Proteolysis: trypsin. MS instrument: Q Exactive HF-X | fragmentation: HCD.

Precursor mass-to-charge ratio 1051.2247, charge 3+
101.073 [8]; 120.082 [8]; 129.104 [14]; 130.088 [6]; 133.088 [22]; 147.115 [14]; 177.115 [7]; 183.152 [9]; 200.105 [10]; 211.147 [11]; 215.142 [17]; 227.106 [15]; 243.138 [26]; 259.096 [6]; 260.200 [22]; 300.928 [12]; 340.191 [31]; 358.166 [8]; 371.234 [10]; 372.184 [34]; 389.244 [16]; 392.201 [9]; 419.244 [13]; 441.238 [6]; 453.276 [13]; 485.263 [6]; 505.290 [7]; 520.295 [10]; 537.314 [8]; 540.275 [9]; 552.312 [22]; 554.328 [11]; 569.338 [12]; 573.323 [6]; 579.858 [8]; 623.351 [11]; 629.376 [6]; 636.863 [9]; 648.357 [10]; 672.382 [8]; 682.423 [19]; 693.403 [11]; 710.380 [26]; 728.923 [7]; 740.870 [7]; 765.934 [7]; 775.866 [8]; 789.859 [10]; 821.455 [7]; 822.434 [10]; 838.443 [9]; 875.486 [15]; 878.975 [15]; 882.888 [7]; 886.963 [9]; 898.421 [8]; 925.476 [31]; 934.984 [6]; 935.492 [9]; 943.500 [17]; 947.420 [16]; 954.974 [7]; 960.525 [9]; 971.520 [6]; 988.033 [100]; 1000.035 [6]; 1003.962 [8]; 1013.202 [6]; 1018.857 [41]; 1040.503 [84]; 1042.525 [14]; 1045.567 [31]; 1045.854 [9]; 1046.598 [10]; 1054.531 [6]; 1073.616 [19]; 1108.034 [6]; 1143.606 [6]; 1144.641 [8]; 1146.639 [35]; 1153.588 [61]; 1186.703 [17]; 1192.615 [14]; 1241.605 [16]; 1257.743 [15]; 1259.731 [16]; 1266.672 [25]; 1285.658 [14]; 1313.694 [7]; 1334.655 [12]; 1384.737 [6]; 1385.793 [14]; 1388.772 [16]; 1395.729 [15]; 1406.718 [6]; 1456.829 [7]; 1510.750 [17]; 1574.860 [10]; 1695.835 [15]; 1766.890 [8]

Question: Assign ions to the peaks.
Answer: 147.115 y1 +K; 260.200 y2 +L; 389.244 y3 +E; 552.312 y4 +Y; 623.351 y5 +A; 710.380 y6 +S; 838.443 y7 +Q; 925.476 y8 +S; 1040.503 y9 +D; 1153.588 y10 +I; 1266.672 y11 +L; 1395.729 y12 +E; 1510.750 y13 +D; 1695.835 y15 +GQ; 211.147 b2 +IP; 340.191 b3 +E; 453.276 b4 +I; 554.328 b5 +T; 682.423 b6 +K; 1073.616 b9 +PFF; 537.314 b9^2+; 1186.703 b10 +I; 1257.743 b11 +A; 629.376 b11^2+; 1385.793 b12 +Q; 693.403 b12^2+; 1456.829 b13 +A; 728.923 b13^2+; 821.455 b15^2+ +GQ; 878.975 b16^2+ +D; 943.500 b17^2+ +E; 1000.035 b18^2+ +L; 129.104 y1-H2O; 130.088 y1-NH3; 371.234 y3-H2O; 934.984 b17-NH3^2+; 183.152 a2; 200.105 int. AQ; 215.142 int. IT; 227.106 int. PE; 243.138 int. EI; 358.166 int. DEL; 392.201 int. PFF; 441.238 int. PEIT; 505.290 int. PFFI; 520.295 int. KPFF; 569.338 int. PEITK; 101.073 Q immonium; 120.082 F immonium; 935.492 b17-NH3^2+ isotope

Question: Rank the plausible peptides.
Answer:
* IPEITKPFFIAQAGQDELIDSQSAYELK	99%